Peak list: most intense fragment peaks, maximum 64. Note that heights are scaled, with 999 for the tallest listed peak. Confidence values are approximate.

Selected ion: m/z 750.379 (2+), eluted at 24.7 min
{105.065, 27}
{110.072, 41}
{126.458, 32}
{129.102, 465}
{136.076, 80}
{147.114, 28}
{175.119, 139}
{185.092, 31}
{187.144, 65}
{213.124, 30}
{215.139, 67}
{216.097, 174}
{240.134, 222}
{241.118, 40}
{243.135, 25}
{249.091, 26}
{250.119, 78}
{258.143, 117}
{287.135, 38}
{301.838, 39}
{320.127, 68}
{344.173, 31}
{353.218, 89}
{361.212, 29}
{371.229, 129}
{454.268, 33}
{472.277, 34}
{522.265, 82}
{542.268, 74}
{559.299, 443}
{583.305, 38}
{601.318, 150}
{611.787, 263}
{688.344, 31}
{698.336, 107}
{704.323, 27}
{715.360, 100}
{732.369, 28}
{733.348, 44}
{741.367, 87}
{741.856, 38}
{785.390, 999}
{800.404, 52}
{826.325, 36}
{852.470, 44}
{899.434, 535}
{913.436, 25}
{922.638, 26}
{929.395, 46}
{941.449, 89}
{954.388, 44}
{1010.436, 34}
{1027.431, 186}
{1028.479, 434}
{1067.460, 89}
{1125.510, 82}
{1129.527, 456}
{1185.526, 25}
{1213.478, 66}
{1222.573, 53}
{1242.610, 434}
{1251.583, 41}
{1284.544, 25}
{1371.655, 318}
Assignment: KELTENPEPTWR
ID confidence: high
Mods: none
Chemical formula: C66H102N18O22
Calculated mass: 1498.7416 Da
Bonds covered: 9 of 11
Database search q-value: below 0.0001
Measured neutral mass: 1498.743 Da
Residues whose order the peaks leave open: P9-W11
Fragment ions:
* 175.119 = y(1)
* 187.144 = int. LT-CO
* 215.139 = int. LT
* 240.134 = b(2)-H2O
* 241.118 = b(2)-NH3
* 243.135 = int. EL
* 258.143 = b(2)
* 344.173 = y(2)-NH3
* 353.218 = b(3)-H2O
* 371.229 = b(3)
* 454.268 = b(4)-H2O
* 472.277 = b(4)
* 542.268 = y(4)-NH3
* 559.299 = y(4)
* 583.305 = b(5)-H2O
* 601.318 = b(5)
* 688.344 = y(5)
* 698.336 = b(6)-NH3
* 715.360 = b(6)
* 741.367 = prec-H2O++
* 741.856 = prec-NH3++
* 785.390 = y(6)
* 899.434 = y(7)
* 941.449 = b(8)
* 1028.479 = y(8)
* 1129.527 = y(9)
* 1242.610 = y(10)
* 1371.655 = y(11)

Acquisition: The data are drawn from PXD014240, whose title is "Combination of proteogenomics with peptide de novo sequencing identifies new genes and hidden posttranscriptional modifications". The sample originates from Sordaria macrospora. Sample details: strain: R19027 (wild type); genotype: wild type; genome: PRJNA391581; material: mycelium; time: 7 days; medium: BMM liquid medium; method: trypsin digestion, pH 8. Enzymatic digestion was performed using trypsin.